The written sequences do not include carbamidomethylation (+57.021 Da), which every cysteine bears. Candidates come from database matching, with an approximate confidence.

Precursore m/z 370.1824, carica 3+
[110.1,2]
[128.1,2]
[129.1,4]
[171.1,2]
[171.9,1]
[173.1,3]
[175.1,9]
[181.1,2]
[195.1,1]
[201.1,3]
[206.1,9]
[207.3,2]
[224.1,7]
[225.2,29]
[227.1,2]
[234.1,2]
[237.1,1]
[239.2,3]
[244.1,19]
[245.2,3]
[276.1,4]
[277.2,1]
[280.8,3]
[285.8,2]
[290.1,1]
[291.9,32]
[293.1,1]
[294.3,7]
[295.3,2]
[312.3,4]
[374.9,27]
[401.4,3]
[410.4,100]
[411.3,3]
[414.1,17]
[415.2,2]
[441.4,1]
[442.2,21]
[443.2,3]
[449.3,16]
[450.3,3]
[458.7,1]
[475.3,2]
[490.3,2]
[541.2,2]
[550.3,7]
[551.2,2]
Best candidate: ECAVVTHHR, 99%
Elemental formula: C45H73N17O14S
Precursor error: +0.9 ppm
Matched intensity: 59%
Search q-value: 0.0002
Residues the ladder does not order: E1-C2
Ion assignments: 175.1 (y_1) | 225.2 (y_3(2+)) | 312.3 (y_2) | 374.9 (y_6(2+)) | 410.4 (y_7(2+)) | 442.2 (b_4-H2O) | 443.2 (b_4-H2O+i) | 449.3 (y_3) | 450.3 (y_3+i) | 550.3 (y_4) | 551.2 (y_4+i)

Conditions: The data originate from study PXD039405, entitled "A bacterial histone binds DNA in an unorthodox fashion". Experimental condition: organism: Bdellovibrio bacteriovorus; material: cells; extract: sucrose gradient top fraction (soluble cytosolic proteins); method: LTQ Orbitrap Velos, CID, 120 min stepped gradient. Cleavage enzyme: trypsin. The spectra were recorded with CID fragmentation. MS2 resolution: low (0.5 m/z tolerance).